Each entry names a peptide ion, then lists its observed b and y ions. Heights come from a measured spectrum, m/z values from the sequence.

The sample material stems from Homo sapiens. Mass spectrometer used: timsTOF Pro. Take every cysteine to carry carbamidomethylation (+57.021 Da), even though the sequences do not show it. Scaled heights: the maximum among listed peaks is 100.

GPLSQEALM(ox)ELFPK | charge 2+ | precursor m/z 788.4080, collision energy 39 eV
244.166 [72] (y2);
268.166 [82] (b3);
355.198 [75] (b4);
391.234 [57] (y3);
483.256 [69] (b5);
504.318 [48] (y4);
612.299 [11] (b6);
633.361 [94] (y5);
683.336 [10] (b7);
780.396 [100] (y6);
796.420 [78] (b8);
893.480 [11] (y7);
943.455 [21] (b9);
964.517 [52] (y8);
1072.498 [62] (b10);
1093.560 [72] (y9);
1185.582 [28] (b11);
1221.618 [19] (y10);
1308.650 [9] (y11);
1332.650 [12] (b12);
1421.734 [60] (y12)

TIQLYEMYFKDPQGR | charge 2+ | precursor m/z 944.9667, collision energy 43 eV
343.198 [51] (b3);
456.282 [100] (b4);
457.252 [100] (y4);
572.279 [86] (y5);
619.345 [56] (b5);
700.374 [42] (y6);
748.388 [18] (b6);
847.442 [37] (y7);
879.428 [22] (b7);
1010.505 [30] (y8);
1042.491 [47] (b8);
1141.546 [28] (y9);
1270.589 [44] (y10);
1432.682 [8] (b11);
1433.652 [41] (y11)

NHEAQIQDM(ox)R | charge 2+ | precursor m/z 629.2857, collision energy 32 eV
252.109 [100] (b2);
452.189 [41] (b4);
565.240 [49] (y4);
580.247 [35] (b5);
806.383 [72] (y6);
877.420 [65] (y7);
1006.462 [76] (y8)

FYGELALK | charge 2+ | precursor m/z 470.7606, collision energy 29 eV
260.197 [47] (y2);
311.139 [8] (b2);
331.234 [29] (y3);
368.160 [18] (b3);
444.318 [20] (y4);
497.203 [11] (b4);
573.361 [18] (y5);
630.382 [100] (y6);
681.324 [4] (b6);
793.445 [53] (y7)

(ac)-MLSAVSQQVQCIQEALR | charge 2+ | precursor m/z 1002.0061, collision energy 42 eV
287.142 [69] (b2);
359.240 [33] (y3);
374.174 [80] (b3);
445.212 [17] (b4);
488.283 [49] (y4);
544.280 [60] (b5);
616.341 [71] (y5);
631.312 [100] (b6);
759.371 [61] (b7);
887.429 [29] (b8);
889.456 [68] (y7);
986.498 [57] (b9);
1017.515 [64] (y8);
1114.556 [77] (b10);
1116.583 [57] (y9);
1558.801 [28] (y13)

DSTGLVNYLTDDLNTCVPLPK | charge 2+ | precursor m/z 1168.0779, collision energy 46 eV
203.066 [22] (b2);
244.166 [43] (y2);
361.135 [43] (b4);
454.302 [100] (y4);
474.219 [68] (b5);
553.371 [32] (y5);
573.288 [54] (b6);
687.331 [28] (b7);
713.401 [32] (y6);
814.449 [39] (y7);
850.394 [40] (b8);
928.492 [35] (y8);
963.478 [44] (b9);
1041.576 [15] (y9);
1064.526 [15] (b10);
1156.603 [26] (y10);
1179.553 [5] (b11);
1271.630 [11] (y11);
1294.580 [27] (b12);
1372.678 [13] (y12);
1407.664 [15] (b13);
1485.762 [24] (y13);
1648.825 [6] (y14)

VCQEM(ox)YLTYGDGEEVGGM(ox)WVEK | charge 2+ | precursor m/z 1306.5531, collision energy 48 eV
260.106 [49] (b2);
276.155 [63] (y2);
375.224 [44] (y3);
388.165 [41] (b3);
517.208 [56] (b4);
561.303 [64] (y4);
664.243 [75] (b5);
708.339 [100] (y5);
765.360 [52] (y6);
822.381 [55] (y7);
827.306 [40] (b6);
921.450 [56] (y8);
940.390 [20] (b7);
1041.438 [34] (b8);
1050.492 [34] (y9);
1179.535 [51] (y10);
1204.501 [10] (b9);
1236.557 [30] (y11);
1261.523 [8] (b10);
1376.550 [36] (b11);
1408.605 [10] (y13);
1562.614 [19] (b13);
1571.668 [29] (y14);
1672.716 [25] (y15)

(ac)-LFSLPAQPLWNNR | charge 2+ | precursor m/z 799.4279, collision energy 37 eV
289.162 [35] (y2);
303.170 [74] (b2);
390.202 [62] (b3);
403.205 [51] (y3);
503.286 [23] (b4);
589.284 [29] (y4);
600.339 [39] (b5);
671.376 [5] (b6);
702.368 [27] (y5);
799.421 [67] (y6);
799.435 [21] (b7);
927.480 [34] (y7);
998.517 [15] (y8);
1095.569 [100] (y9);
1208.653 [16] (y10);
1295.686 [16] (y11);
1423.737 [4] (b12);
1442.754 [5] (y12)

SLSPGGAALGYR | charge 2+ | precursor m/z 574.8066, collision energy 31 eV
201.123 [14] (b2);
288.155 [17] (b3);
338.182 [23] (y2);
395.204 [13] (y3);
442.230 [15] (b5);
508.288 [34] (y4);
579.325 [9] (y5);
641.325 [7] (b8);
650.362 [13] (y6);
707.383 [19] (y7);
764.405 [100] (y8);
861.458 [23] (y9);
948.490 [14] (y10)

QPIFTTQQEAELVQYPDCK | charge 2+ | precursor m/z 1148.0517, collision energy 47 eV
519.223 [80] (y4);
682.286 [47] (y5);
810.345 [30] (y6);
909.413 [100] (y7);
1222.577 [29] (y10);
1273.606 [87] (b11);
1479.678 [61] (y12);
1485.758 [37] (b13)